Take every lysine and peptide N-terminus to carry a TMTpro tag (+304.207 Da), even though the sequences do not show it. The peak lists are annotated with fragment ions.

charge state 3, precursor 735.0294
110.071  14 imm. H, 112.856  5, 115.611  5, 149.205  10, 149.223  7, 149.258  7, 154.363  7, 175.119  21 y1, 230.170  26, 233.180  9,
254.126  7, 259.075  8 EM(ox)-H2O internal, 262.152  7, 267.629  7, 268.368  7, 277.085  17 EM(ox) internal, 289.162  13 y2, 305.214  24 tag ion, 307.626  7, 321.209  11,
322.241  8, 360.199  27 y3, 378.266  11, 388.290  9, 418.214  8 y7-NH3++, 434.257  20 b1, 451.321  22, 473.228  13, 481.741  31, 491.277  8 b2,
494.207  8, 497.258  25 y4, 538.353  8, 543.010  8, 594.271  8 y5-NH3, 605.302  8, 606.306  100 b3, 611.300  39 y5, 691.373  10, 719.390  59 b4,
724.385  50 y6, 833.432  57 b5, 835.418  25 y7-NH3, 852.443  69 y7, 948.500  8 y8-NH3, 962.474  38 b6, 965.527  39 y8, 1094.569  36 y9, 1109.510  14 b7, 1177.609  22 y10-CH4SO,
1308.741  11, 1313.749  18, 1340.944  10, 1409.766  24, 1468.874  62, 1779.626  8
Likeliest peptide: EGDLNEM(ox)EIQLNHANR (99%)
Mods: oxidation on M7; Chemical formula: C84[13C]7H148N26[15N]2O33S; Matched intensity: 66%; Bond coverage: 15 of 15; Residues the ladder does not order: none

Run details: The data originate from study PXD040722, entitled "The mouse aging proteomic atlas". Derived from Mus musculus. Protease for the digest: trypsin. Mass spectrometer used: Orbitrap Fusion Lumos.